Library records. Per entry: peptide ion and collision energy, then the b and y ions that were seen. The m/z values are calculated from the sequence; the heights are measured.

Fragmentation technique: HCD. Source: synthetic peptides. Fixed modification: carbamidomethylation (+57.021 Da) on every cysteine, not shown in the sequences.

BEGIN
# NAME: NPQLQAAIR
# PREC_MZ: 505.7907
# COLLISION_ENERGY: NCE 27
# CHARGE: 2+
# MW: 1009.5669
#mass;Abund;label
175.119;97;y1
212.103;68;b2
279.672;16;y5^2+
288.203;72;y2
336.214;14;y6^2+
340.162;158;b3
359.240;118;y3
400.243;44;y7^2+
430.277;298;y4
448.769;999;y8^2+
453.246;66;b4
558.336;437;y5
581.304;15;b5
652.341;9;b6
671.420;535;y6
723.378;10;b7
799.478;191;y7
836.462;5;b8
896.531;13;y8
END

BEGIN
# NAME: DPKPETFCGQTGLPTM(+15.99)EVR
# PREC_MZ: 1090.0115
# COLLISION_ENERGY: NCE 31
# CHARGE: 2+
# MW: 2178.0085
#mass;Abund;label
175.119;294;y1
213.087;426;b2
274.187;408;y2
341.182;501;b3
403.230;114;y3
550.265;39;y4
651.313;39;y5
668.325;132;b6
748.366;999;y6
815.383;35;b15^2+
815.393;35;b7
861.450;116;y7
918.471;337;y8
919.924;282;y16^2+
983.972;52;y17^2+
1019.519;200;y9
1032.498;308;y18^2+
1204.599;178;y11
1364.630;100;y12
1431.657;38;b13
END

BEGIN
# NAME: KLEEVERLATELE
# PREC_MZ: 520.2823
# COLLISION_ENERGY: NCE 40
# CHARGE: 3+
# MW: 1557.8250
#mass;Abund;label
148.060;999;y1
242.186;85;b2
261.145;147;y2
371.229;43;b3
442.745;76;b7^2+
499.287;46;b8^2+
500.271;24;b4
534.806;118;b9^2+
585.330;105;b10^2+
599.340;15;b5
649.851;127;b11^2+
706.393;7;b12^2+
728.383;14;b6
884.484;32;b7
997.568;17;b8
1068.605;16;b9
1169.652;14;b10
1298.695;20;b11
END

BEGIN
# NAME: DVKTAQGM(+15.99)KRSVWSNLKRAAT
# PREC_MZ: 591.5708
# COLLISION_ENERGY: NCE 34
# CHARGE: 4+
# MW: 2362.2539
#mass;Abund;label
120.066;435;y1
215.103;232;b2
258.145;37;b5^2+
273.672;62;y5^2+
330.214;169;y6^2+
343.198;29;b3
387.235;75;y7^2+
418.241;194;y4
430.751;75;y8^2+
444.245;138;b4
463.597;23;y12^3+
488.250;62;b9^2+
506.295;76;y13^3+
515.282;127;b5
523.791;77;y9^2+
530.940;29;b14^3+
546.336;535;y5
566.301;87;b10^2+
568.954;36;b15^3+
573.325;61;y10^2+
574.314;154;y15^3+
617.000;178;y16^3+
640.679;589;y17^3+
674.362;999;y18^3+
694.891;56;y12^2+
717.060;497;y19^3+
758.939;65;y13^2+
773.463;160;y7
852.928;94;b15^2+
860.495;190;y8
860.967;226;y15^2+
924.997;111;y16^2+
960.515;65;y17^2+
1011.039;71;y18^2+
1046.574;56;y9
END